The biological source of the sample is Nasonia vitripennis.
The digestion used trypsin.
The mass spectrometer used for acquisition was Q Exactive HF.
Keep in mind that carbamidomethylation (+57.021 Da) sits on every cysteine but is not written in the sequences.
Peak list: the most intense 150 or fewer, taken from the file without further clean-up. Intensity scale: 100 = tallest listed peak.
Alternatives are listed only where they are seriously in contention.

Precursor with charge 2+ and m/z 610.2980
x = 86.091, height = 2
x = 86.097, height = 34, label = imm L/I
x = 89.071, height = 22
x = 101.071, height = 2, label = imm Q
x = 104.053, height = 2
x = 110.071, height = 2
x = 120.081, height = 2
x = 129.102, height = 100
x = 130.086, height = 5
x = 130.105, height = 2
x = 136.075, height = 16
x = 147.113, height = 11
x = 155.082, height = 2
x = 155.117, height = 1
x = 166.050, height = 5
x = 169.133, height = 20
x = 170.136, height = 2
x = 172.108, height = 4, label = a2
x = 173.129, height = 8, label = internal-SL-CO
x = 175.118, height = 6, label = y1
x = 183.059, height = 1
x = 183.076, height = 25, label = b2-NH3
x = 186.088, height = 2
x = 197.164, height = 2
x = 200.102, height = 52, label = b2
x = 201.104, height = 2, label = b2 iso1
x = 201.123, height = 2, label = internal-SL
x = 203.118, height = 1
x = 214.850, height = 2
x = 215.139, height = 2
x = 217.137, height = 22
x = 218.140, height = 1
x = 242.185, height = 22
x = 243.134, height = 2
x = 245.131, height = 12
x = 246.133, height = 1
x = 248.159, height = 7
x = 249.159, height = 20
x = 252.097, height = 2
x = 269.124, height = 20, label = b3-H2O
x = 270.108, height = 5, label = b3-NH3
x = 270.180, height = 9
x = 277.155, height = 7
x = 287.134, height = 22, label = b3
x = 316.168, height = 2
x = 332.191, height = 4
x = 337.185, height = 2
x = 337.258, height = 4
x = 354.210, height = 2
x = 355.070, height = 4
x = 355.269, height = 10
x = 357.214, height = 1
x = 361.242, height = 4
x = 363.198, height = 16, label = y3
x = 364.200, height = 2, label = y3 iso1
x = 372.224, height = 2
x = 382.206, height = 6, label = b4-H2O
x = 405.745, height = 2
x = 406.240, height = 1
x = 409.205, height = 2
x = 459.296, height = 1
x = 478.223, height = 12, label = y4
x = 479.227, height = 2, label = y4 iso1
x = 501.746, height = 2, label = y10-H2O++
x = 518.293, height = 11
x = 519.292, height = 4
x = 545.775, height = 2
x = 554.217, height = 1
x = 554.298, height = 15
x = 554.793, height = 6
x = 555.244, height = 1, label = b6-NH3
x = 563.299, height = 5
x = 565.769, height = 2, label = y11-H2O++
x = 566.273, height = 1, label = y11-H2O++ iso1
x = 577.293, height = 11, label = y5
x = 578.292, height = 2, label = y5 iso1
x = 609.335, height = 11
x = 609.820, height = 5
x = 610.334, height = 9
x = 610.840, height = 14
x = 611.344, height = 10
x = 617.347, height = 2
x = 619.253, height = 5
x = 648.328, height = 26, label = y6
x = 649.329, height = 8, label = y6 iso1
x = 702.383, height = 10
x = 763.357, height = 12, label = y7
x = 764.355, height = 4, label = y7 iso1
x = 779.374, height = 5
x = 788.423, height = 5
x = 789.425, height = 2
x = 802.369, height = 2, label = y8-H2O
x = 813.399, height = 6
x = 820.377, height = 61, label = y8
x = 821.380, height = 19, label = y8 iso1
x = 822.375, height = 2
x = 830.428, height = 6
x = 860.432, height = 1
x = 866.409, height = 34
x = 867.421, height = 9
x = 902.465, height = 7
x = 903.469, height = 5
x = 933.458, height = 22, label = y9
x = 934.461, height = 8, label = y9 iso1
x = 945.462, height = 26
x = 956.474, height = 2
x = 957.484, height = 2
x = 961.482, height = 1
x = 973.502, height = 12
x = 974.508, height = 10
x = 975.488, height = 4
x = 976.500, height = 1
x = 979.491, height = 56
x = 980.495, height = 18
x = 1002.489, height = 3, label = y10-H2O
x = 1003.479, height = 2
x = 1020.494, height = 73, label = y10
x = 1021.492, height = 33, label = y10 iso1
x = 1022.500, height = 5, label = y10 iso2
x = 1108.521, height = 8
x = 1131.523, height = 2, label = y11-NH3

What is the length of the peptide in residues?
12 residues long.

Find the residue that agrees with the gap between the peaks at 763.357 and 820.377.
Here the gap is 57.020, a match for glycine (G) with its residue mass of 57.021.

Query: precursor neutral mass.
By the relation M = (m/z − 1.00728) × 2, M is 1218.581 Da.

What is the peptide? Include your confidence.
AQSLGDAVDTSR
Posterior probability: 0.99

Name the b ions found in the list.
b2 and b3.

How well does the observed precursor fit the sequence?
By calculation the m/z is 610.2993, which means an error of -2.1 ppm.

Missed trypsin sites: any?
No missed sites.